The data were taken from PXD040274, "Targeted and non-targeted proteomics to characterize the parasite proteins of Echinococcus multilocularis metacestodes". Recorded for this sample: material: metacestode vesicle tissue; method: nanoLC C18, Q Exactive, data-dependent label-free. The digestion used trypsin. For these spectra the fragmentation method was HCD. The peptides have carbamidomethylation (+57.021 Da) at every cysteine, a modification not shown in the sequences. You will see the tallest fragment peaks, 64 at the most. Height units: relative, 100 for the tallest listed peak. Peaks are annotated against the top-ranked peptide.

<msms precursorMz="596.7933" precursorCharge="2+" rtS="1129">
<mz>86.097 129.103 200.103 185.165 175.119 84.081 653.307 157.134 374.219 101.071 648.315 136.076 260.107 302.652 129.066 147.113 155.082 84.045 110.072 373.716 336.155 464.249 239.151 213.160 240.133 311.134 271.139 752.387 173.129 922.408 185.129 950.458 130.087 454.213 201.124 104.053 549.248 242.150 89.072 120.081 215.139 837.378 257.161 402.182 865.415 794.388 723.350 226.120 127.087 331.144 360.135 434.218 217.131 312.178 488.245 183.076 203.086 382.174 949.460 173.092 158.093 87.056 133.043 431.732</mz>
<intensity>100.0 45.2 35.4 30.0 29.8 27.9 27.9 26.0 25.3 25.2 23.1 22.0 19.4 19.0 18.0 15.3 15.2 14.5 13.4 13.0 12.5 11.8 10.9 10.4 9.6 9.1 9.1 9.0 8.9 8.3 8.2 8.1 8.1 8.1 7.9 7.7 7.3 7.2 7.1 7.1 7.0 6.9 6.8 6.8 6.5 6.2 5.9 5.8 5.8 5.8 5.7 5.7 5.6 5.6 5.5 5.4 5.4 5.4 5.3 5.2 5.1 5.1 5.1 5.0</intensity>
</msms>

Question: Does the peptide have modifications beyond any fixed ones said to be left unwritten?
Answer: The answer is no.

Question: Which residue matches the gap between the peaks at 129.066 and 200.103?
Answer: The separation is 71.037, consistent with alanine (A) at residue mass 71.037.

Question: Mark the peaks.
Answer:
336.155  y_3 +PGY
464.249  y_4 +K
723.350  y_6 +MQ
794.388  y_7 +A
129.066  b_2 +GA
200.103  b_3 +A
311.134  b_4-NH3
382.174  b_5-NH3
101.071  a_2
84.045  imm Q-NH3
84.081  imm K-NH3
104.053  imm M
136.076  imm Y

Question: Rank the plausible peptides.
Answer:
1. GAAQAAMQKPGY (confidence 0.99)

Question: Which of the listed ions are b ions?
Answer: b2 and b3.

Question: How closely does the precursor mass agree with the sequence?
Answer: With a calculated m/z of 596.7926, the error comes to +1.2 ppm.